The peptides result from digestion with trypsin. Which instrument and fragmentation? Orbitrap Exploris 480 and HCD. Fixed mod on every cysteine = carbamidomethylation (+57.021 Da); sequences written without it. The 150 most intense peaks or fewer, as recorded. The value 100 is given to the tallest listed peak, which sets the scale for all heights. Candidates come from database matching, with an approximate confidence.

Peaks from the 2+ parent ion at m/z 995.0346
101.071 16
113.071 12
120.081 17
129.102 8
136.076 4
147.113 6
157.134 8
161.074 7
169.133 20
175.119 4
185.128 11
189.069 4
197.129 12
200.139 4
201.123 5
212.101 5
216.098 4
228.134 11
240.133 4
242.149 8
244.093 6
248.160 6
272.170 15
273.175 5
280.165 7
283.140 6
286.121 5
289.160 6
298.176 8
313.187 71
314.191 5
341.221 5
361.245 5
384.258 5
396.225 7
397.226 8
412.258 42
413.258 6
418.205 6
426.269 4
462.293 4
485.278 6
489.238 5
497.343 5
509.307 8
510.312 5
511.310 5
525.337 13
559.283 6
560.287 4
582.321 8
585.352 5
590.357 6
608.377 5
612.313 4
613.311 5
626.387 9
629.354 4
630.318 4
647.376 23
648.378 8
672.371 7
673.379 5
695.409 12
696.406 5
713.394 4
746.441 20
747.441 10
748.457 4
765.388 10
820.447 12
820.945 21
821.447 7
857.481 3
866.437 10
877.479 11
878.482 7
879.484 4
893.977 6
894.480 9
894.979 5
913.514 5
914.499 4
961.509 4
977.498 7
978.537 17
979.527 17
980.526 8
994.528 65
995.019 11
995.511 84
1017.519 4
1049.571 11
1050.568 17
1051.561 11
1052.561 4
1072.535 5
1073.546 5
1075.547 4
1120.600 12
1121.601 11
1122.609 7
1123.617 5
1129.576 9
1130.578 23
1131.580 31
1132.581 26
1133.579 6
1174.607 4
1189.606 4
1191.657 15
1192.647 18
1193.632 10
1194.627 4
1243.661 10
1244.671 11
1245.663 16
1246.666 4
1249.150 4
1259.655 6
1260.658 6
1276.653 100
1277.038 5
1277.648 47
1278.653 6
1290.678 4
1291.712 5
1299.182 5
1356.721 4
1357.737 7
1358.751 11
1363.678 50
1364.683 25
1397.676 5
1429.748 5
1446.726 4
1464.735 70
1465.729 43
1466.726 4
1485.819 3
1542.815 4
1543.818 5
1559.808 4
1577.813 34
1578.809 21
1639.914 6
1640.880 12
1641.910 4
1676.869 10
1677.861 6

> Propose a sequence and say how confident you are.
AIQVLTSPEALTYLAEGGR
Probability correct: 0.99

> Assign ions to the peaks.
* 175.119 = y1
* 289.160 = y3
* 418.205 = y4
* 489.238 = y5
* 765.388 = y7
* 866.437 = y8
* 979.527 = y9
* 1050.568 = y10
* 1276.653 = y12
* 1363.678 = y13
* 1464.735 = y14
* 1577.813 = y15
* 1676.869 = y16
* 185.128 = b2
* 313.187 = b3
* 412.258 = b4
* 525.337 = b5
* 626.387 = b6
* 961.509 = y9-H2O
* 630.318 = y12-NH3²⁺
* 1446.726 = y14-H2O
* 1559.808 = y15-H2O
* 893.977 = y17-H2O²⁺
* 608.377 = b6-H2O
* 695.409 = b7-H2O
* 157.134 = a2
* 384.258 = a4
* 497.343 = a5
* 200.139 = int QV-CO
* 228.134 = int QV
* 242.149 = int IQ
* 244.093 = int EGG
* 341.221 = int IQV
* 101.071 = imm Q
* 136.076 = imm Y
* 314.191 = b3 M+1
* 413.258 = b4 M+1
* 894.480 = y17-H2O²⁺ M+1
* 894.979 = y17-H2O²⁺ M+2
* 980.526 = y9 M+1
* 1277.648 = y12 M+1
* 1278.653 = y12 M+2
* 1364.683 = y13 M+1
* 1465.729 = y14 M+1
* 1466.726 = y14 M+2
* 1578.809 = y15 M+1
* 1677.861 = y16 M+1
Likely interfering peptide: GMPVTNFISEEKLNEVAAATMVGGATLTK/3 at m/z 993.85, with y1 147.113, b2 189.069, y2 248.160, b3 286.121, y3 361.245, y4 462.293, y7 647.376, y8 746.441, y9 877.479, y11 1049.571, y12 1120.600